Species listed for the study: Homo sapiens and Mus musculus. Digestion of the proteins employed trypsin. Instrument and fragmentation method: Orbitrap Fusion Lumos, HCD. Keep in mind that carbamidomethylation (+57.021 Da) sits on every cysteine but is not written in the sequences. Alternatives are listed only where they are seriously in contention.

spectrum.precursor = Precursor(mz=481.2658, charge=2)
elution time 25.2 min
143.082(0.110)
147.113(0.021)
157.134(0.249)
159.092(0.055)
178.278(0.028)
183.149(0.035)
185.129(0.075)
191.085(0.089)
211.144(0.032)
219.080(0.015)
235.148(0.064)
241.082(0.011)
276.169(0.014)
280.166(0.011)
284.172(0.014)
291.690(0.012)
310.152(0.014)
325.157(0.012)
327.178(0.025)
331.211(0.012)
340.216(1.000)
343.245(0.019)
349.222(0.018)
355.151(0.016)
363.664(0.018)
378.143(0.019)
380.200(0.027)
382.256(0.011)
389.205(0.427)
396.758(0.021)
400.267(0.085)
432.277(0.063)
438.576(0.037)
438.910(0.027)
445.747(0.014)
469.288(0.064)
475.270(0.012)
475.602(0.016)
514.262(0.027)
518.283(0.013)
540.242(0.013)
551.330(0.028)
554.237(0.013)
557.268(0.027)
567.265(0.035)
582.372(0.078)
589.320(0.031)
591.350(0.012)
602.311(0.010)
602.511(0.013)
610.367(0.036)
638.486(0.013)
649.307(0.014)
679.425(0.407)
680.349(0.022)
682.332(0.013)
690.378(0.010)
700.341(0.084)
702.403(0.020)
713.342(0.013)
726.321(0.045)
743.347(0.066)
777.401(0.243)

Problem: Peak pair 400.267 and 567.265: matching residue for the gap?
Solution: A residue mass of 166.998, that of serine (S) with phosphorylation, matches the observed gap of 166.998.

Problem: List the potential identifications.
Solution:
- ALPLS[+79.9663]PRK	0.99

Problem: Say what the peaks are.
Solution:
340.22 y(6)-H3PO4++
389.21 y(6)++
679.43 y(6)-H3PO4
157.13 a(2)
777.40 y(6)
400.27 y(3)
582.37 y(5)-H3PO4
185.13 b(2)
235.15 y(4)-H3PO4++
469.29 y(4)-H3PO4
432.28 prec-H3PO4++
567.27 y(4)
183.15 int(LP-CO)
211.14 int(LP)
380.20 y(6)-H2O++
680.35 y(5)
147.11 y(1)
396.76 y(7)-H3PO4++
378.14 int(PLS[+79.9663])
445.75 y(7)++
291.69 y(5)-H3PO4++
382.26 y(3)-H2O

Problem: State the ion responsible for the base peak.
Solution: m/z 340.216 is identified as y(6)-H3PO4++, representing the last 6 residues (PLSPRK), charge 2+ after loss of phosphoric acid.